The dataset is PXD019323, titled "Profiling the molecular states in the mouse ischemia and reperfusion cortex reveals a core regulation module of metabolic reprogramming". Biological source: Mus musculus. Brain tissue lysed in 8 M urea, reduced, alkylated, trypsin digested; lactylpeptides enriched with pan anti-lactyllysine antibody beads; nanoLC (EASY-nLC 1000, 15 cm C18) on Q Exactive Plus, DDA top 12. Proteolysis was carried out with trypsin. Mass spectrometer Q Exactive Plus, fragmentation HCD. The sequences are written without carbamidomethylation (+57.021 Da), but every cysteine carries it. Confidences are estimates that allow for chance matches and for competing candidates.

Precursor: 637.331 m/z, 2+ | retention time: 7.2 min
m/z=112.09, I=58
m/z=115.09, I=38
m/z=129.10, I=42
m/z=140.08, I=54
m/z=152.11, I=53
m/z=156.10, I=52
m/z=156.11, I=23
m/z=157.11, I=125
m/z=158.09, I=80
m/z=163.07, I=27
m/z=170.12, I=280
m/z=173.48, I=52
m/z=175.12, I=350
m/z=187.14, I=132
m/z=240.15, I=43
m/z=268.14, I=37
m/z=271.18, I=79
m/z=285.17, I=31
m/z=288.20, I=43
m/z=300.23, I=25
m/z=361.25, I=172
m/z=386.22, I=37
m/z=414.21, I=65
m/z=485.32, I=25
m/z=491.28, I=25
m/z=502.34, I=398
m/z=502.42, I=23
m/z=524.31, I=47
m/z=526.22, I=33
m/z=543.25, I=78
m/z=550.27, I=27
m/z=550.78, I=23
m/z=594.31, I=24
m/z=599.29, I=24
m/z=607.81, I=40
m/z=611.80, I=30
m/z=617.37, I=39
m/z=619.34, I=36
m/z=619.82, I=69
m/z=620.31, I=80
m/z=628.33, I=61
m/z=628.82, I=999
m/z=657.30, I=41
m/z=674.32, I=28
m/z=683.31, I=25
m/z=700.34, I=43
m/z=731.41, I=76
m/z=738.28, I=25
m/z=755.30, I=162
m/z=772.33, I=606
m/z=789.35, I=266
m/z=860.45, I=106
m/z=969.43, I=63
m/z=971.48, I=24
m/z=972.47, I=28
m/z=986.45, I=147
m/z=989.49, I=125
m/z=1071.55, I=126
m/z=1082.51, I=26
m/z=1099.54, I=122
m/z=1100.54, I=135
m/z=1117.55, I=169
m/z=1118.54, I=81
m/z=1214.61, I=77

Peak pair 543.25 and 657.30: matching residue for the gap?
The gap equals 114.05 and corresponds to asparagine (N), which has a residue mass of 114.04.

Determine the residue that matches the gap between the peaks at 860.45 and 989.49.
That is a gap of 129.04, so it matches glutamate (E) (residue mass 129.04).

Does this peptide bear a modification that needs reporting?
Yes, it carries hydroxyisobutyrylation on K7.

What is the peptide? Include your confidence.
- RQEENDK(hib)LR	90%

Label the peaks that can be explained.
112.09 imm(R-NH3), 157.11 y1-H2O, 158.09 y1-NH3, 175.12 y1, 268.14 b2-NH3, 271.18 y2-NH3, 285.17 b2, 288.20 y2, 386.22 a3, 414.21 b3, 485.32 y3-NH3, 502.34 y3, 526.22 b4-NH3, 543.25 b4, 550.27 b8++, 617.37 y4, 628.33 precursor-H2O++, 628.82 precursor-NH3++, 657.30 b5, 731.41 y5, 755.30 b6-NH3, 772.33 b6, 860.45 y6, 969.43 b7-NH3, 971.48 y7-H2O, 972.47 y7-NH3, 986.45 b7, 989.49 y7, 1071.55 a8, 1082.51 b8-NH3, 1099.54 b8, 1100.54 y8-NH3, 1117.55 y8

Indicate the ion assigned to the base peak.
m/z 628.82 is due to precursor-NH3++, that is, the whole peptide after loss of ammonia.

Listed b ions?
b2, b3, b4, b5, b6, b7 and b8.